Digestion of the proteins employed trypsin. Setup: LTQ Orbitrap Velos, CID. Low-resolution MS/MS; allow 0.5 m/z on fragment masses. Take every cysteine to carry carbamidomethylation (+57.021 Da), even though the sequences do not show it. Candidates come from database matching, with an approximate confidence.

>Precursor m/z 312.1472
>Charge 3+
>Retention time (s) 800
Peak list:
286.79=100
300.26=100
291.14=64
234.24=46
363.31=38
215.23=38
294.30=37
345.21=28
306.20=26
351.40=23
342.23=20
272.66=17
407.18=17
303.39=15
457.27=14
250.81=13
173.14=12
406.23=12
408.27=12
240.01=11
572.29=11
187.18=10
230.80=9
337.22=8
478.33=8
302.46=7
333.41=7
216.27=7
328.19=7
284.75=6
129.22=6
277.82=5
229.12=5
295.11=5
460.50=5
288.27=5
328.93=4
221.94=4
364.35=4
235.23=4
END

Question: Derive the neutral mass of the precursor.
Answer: By the relation M = (m/z − 1.00728) × 3, M is 933.420 Da.

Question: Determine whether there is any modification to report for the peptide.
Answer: No, there is none to report.

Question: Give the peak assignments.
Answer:
ion	m/z
y1-H2O	129.22
b4^2+	229.12
y4-H2O^2+	230.80
y2	234.24
y4^2+	240.01
b5^2+	286.79
b3	294.30
precursor-H2O^3+	306.20
b6-H2O^2+	342.23
y3-H2O	345.21
b6^2+	351.40
y3	363.31
y3 13C	364.35
b4	457.27
y4	478.33
b5	572.29

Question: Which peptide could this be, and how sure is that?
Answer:
1. VHGYDESK (prob. 98%)

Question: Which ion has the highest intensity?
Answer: m/z 286.79: b5^2+, the first 5 residues (VHGYD), charge 2+.

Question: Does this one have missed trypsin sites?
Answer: No.

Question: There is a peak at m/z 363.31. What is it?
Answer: Ion y3 is the peak at m/z 363.31: the last 3 residues (ESK), charge 1+.

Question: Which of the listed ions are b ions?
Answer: b3, b4, b5 and b6.